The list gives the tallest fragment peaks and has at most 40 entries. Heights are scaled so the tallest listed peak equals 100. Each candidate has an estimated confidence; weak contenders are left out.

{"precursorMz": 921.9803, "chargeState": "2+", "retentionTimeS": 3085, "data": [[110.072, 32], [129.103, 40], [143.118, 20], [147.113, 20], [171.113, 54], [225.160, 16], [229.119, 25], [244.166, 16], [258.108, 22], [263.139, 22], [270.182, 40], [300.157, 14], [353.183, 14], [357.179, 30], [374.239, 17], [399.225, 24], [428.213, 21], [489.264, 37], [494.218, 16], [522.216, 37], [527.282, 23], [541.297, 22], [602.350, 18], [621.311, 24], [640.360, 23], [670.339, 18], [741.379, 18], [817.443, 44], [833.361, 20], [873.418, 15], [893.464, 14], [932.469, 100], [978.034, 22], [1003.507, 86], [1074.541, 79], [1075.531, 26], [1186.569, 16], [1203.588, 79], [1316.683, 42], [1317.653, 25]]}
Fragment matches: y1 at 147.113, y3 at 374.239, y4 at 489.264, y5 at 602.350, y7 at 817.443, y8 at 932.469, y9 at 1003.507, y10 at 1074.541, y11 at 1203.588, y12 at 1316.683, b2 at 171.113, b3 at 270.182, b4 at 399.225, b5 at 527.282, b6 at 640.360, y1-H2O at 129.103, y11-NH3 at 1186.569, b9-H2O at 893.464, a2 at 143.118, int. VE at 229.119, int. EQ at 258.108, int. AVE at 300.157, int. VEQ at 357.179, int. AVEQ at 428.213
Matches:
  VAVEQLEAAN[+0.9840]SQIDQVK [confident]
Modifications: deamidation on N10
Formula: C78H131N21O30
Calculated mass: 1841.9371 Da
Precursor error: +4.9 ppm
Share of listed intensity explained: 72%
Order not shown by the fragments: V1-A2, S11-Q12, Q15-V16

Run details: Peptides were generated by digestion with trypsin. Instrument: Q Exactive; fragmentation: HCD.